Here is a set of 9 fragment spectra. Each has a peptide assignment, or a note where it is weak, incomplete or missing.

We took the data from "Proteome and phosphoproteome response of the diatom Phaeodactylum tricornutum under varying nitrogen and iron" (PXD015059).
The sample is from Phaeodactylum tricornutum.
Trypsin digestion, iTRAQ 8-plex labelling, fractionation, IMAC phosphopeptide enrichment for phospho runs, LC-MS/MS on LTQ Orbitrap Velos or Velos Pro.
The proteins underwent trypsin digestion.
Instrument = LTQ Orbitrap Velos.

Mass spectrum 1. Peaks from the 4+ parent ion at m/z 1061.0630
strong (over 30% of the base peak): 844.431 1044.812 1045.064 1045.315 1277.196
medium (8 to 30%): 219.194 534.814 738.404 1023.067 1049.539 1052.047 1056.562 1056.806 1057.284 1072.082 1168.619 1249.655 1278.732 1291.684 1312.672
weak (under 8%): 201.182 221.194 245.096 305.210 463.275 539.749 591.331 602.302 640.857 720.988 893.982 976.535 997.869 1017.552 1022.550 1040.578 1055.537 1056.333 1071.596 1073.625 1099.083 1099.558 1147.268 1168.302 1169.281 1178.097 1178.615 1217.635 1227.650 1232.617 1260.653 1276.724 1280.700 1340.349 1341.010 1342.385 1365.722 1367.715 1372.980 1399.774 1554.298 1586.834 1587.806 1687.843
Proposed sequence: (+304.21)-SAQFPWLDGASFK(+304.21)VPDVVPM(+15.99)YPDAGFWK(+304.21)R via the M+1 peak (prob. 85%)
Backbone bonds with an ion: 10 of 28
Species: Phaeodactylum tricornutum
Fragment annotation: 534.814 is y6++, 1280.700 is y8, 640.857 is y8++, 1687.843 is y11, 844.431 is y11++, 893.982 is y12++, 1049.539 is y15++, 1099.083 is y16++, 997.869 is y21+++, 1168.302 is y25+++, 463.275 is b2, 591.331 is b3, 738.404 is b4, 1249.655 is b8, 1022.550 is b13++, 1072.082 is b14++, 1227.650 is b17++, 1277.196 is b18++, 1586.834 is b23++, 1232.617 is b8-NH3, 1044.812 is precursor-CH4SO++++, 1056.333 is precursor-H2O++++, 1056.562 is precursor-NH3++++, 305.210 is whole tag, 1045.064 is precursor-CH4SO++++ M+1, 1045.315 is precursor-CH4SO++++ M+2, 1056.806 is precursor-NH3++++ M+1

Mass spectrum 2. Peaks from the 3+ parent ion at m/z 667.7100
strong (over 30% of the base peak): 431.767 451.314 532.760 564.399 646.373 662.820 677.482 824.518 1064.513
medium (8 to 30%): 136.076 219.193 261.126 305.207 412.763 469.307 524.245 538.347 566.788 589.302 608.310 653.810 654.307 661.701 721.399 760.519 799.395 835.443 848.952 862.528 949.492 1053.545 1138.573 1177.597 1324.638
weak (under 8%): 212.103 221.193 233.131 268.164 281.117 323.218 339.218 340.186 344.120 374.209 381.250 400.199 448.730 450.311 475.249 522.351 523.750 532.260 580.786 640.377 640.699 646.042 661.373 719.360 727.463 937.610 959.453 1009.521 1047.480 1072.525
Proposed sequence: (+304.21)-M(+15.99)AEFPLEPNLSK(+304.21) via the M+1 peak (prob. 55%)
Fragment annotation: 451.314 is y1, 538.347 is y2, 862.528 is y5, 431.767 is y5++, 799.395 is b4, 1009.521 is b6, 1138.573 is b7, 661.373 is precursor-H2O+++, 661.701 is precursor-NH3+++, 340.186 is internal PLE

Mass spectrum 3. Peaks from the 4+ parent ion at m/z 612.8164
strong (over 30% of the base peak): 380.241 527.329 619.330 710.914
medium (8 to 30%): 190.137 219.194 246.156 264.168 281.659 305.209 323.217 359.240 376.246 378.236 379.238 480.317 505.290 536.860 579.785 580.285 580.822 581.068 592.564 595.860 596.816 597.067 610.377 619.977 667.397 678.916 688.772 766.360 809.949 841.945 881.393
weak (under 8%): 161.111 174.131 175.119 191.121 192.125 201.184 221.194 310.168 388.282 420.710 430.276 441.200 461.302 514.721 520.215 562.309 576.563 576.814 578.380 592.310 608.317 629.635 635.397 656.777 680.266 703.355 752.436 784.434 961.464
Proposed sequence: (+304.21)-AEGGM(+15.99)DMSNM(+31.99)LK(+304.21)PALAR (prob. 50%); or (+304.21)-AEGGM(+15.99)DM(+31.99)SNMLK(+304.21)PALAR (prob. 30%); or (+304.21)-AEGGMDM(+31.99)SNM(+15.99)LK(+304.21)PALAR (prob. 5%)
Positional isomers that this scan does not fully resolve.
Species: Phaeodactylum tricornutum
Fragment annotation under the best match: 175.119 is y1, 246.156 is y2, 359.240 is y3, 430.276 is y4, 527.329 is y5, 264.168 is y5++, 480.317 is y6++, 536.860 is y7++, 784.434 is y11++, 841.945 is y12++, 376.246 is b1, 505.290 is b2, 562.309 is b3, 619.330 is b4, 766.360 is b5, 881.393 is b6, 961.464 is b12++, 596.816 is precursor-CH4SO++++, 608.317 is precursor-H2O++++, 305.209 is whole tag, 597.067 is precursor-CH4SO++++ M+1

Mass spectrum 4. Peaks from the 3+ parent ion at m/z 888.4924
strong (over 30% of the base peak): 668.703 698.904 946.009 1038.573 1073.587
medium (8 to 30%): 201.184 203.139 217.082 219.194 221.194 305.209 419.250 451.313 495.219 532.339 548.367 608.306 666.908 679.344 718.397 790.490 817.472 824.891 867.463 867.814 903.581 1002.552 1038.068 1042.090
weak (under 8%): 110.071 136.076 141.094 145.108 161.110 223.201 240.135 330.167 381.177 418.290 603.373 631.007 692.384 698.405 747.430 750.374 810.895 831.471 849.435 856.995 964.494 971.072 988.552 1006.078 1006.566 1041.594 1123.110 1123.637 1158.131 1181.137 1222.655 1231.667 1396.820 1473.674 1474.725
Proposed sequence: (+304.21)-NIADVM(+15.99)K(+304.21)PPANN(+0.98)LAAVSEIA (prob. 55%); or (+304.21)-NIADVM(+15.99)K(+304.21)PPAN(+0.98)NLAAVSEIA (prob. 40%)
Positional isomers that this scan does not fully resolve.
Species: Phaeodactylum tricornutum
Fragment annotation under the best match: 203.139 is y2, 419.250 is b1, 532.339 is b2, 603.373 is b3, 718.397 is b4, 817.472 is b5, 964.494 is b6, 1396.820 is b7, 698.904 is b7++, 747.430 is b8++, 831.471 is b10++, 946.009 is b12++, 1002.552 is b13++, 1038.068 is b14++, 1073.587 is b15++, 1123.110 is b16++, 1158.131 is b17-NH3++, 1222.655 is b18-NH3++, 217.082 is internal SE, 330.167 is internal SEI, 495.219 is internal PPANN(+0.98), 305.209 is whole tag, 1038.573 is b14++ M+1

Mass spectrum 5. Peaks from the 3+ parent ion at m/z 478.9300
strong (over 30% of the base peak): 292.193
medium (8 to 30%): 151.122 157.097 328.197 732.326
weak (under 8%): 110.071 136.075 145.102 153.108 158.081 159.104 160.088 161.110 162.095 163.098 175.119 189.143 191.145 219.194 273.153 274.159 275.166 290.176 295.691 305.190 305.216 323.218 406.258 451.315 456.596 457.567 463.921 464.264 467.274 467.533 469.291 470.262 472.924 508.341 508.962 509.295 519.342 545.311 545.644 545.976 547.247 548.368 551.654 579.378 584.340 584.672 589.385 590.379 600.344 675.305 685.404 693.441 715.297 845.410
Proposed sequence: (+304.21)-TIAIGQNQ(+0.98)ER (prob. 60%); or (+304.21)-TIAIGQN(+0.98)QER (prob. 25%)
Positional isomers that this scan does not fully resolve.
Species: Phaeodactylum tricornutum
Fragment annotation under the best match: 175.119 is y1, 547.247 is y4, 675.305 is y5, 732.326 is y6, 845.410 is y7, 406.258 is b1, 519.342 is b2, 590.379 is b3, 715.297 is y6-NH3, 472.924 is precursor-H2O+++

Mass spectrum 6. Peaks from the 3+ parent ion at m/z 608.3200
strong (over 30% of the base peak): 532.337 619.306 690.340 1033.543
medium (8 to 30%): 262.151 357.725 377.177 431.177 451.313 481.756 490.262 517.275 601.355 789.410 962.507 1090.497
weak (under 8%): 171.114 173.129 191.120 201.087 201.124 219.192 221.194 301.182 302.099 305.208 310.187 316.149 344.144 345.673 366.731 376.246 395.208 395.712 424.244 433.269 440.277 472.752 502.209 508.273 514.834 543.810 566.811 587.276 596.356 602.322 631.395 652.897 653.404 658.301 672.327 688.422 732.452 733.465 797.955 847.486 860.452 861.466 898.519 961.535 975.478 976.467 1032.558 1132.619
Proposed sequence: (+304.21)-AGVSLDDAVAELDSR via the M+1 peak (prob. 99%)
Backbone bonds with an ion: 12 of 14
Fragment annotation: 262.151 is y2, 377.177 is y3, 490.262 is y4, 619.306 is y5, 690.340 is y6, 345.673 is y6++, 789.410 is y7, 395.208 is y7++, 860.452 is y8, 975.478 is y9, 1090.497 is y10, 376.246 is b1, 433.269 is b2, 532.337 is b3, 732.452 is b5, 847.486 is b6, 962.507 is b7, 1033.543 is b8, 1132.619 is b9, 672.327 is y6-H2O, 601.355 is b4-H2O, 171.114 is internal AV, 173.129 is internal SL-CO, 201.087 is internal AE, 201.124 is internal SL, 302.099 is internal DDA, 316.149 is internal SLD, 344.144 is internal LDD, 431.177 is internal SLDD, 395.712 is y7++ M+1

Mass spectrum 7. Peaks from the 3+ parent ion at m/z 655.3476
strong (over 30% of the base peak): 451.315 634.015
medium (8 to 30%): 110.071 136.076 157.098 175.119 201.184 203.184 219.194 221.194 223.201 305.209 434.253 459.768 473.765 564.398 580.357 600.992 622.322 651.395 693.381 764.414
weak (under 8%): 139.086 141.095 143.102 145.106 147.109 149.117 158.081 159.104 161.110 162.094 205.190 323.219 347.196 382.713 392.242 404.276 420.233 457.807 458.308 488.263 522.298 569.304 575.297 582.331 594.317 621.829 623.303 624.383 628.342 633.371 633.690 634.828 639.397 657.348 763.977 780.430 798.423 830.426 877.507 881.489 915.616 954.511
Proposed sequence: (+304.21)-SW(+15.99)VALSDSM(+15.99)AEK(+304.21) (prob. 90%)
Backbone bonds with an ion: 9 of 11
Species: Phaeodactylum tricornutum
Fragment annotation: 451.315 is y1, 580.357 is y2, 651.395 is y3, 798.423 is y4, 392.242 is b1, 594.317 is b2, 693.381 is b3, 764.414 is b4, 877.507 is b5, 780.430 is y4-H2O, 305.209 is whole tag

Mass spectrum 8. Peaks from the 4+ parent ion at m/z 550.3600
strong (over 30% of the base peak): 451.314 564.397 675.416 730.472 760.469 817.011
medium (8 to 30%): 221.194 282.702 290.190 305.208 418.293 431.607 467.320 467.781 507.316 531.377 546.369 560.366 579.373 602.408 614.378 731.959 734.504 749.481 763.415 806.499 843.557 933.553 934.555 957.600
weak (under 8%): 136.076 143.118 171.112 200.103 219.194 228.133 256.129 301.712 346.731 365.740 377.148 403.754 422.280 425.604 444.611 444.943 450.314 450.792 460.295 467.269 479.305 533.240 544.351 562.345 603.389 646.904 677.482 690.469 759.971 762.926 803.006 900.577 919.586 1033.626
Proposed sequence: (+304.21)-IAAVK(+304.21)NSGLGLLK(+304.21) via the M+2 peak (prob. 99%)
Backbone bonds with an ion: 10 of 12
Species: Phaeodactylum tricornutum
Fragment annotation: 451.314 is y1, 564.397 is y2, 282.702 is y2++, 677.482 is y3, 734.504 is y4, 418.293 is b1, 560.366 is b3, 546.369 is b5++, 603.389 is b6++, 646.904 is b7++, 675.416 is b8++, 731.959 is b9++, 760.469 is b10++, 817.011 is b11++, 143.118 is internal AV-CO, 171.112 is internal AV, 228.133 is internal GLG, 305.208 is whole tag

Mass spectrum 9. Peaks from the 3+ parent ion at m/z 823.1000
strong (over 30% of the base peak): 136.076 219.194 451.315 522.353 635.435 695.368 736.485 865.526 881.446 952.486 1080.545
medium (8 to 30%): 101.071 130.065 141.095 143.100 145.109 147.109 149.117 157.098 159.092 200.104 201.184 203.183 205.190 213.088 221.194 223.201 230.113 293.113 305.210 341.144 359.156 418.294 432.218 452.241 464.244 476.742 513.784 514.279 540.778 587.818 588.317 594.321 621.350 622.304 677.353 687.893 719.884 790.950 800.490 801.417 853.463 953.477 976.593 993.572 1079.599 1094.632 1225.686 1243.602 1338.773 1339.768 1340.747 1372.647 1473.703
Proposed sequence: (+304.21)-M(+15.99)AATWAQYETQETLAK(+304.21) via the M+1 peak (prob. 99%)
Backbone bonds with an ion: 13 of 15
Species: Phaeodactylum tricornutum
Fragment annotation: 451.315 is y1, 522.353 is y2, 635.435 is y3, 736.485 is y4, 865.526 is y5, 1094.632 is y7, 594.321 is b3, 695.368 is b4, 881.446 is b5, 952.486 is b6, 1080.545 is b7, 1243.602 is b8, 1372.647 is b9, 1473.703 is b10, 677.353 is b4-H2O, 200.104 is internal AQ, 230.113 is internal TQ, 293.113 is internal YE, 341.144 is internal ETQ-H2O, 359.156 is internal ETQ, 101.071 is imm Q, 136.076 is imm Y, 159.092 is imm W, 305.210 is whole tag